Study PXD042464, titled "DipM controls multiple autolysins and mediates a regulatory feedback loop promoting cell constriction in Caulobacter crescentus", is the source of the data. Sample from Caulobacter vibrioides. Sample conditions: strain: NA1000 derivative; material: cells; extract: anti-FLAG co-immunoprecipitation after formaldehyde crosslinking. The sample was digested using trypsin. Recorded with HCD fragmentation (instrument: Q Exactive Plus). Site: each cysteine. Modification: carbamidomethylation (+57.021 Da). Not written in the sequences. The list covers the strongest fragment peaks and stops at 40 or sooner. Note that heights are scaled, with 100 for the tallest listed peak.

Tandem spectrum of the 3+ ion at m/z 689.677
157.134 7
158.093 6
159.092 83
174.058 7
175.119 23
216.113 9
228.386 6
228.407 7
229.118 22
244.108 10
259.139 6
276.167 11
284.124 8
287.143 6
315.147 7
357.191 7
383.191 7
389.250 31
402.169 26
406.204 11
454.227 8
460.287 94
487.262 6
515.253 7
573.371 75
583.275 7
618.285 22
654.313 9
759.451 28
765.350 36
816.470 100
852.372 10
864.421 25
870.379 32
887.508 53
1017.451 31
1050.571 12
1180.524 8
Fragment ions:
y7	816.470
y4	460.287
immonium W	159.092
y5	573.371
y8	887.508
b9	870.379
b10	1017.451
y3	389.250
y6	759.451
y1	175.119
y9	1050.571
y2	276.167
b9-H2O	852.372
internal-GW	244.108
internal-GW-CO	216.113
b7	654.313
b5	454.227
internal-PAD	284.124
b11	1180.524
internal-GWI	357.191
internal-AGW	315.147
internal-PADVAE	583.275
internal-PADV	383.191
y1-NH3	158.093
y2-NH3	259.139
First choice: APADVAESEFYAGWIALTR
Est. probability: 99%
Modified residues: none
Elemental formula: C95H139N23O29
Monoisotopic mass: 2066.0109 Da
Cleavages seen: 12 of 18
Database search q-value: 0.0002
Observed mass: 2066.009 Da
Specificity: one end was not made by the enzyme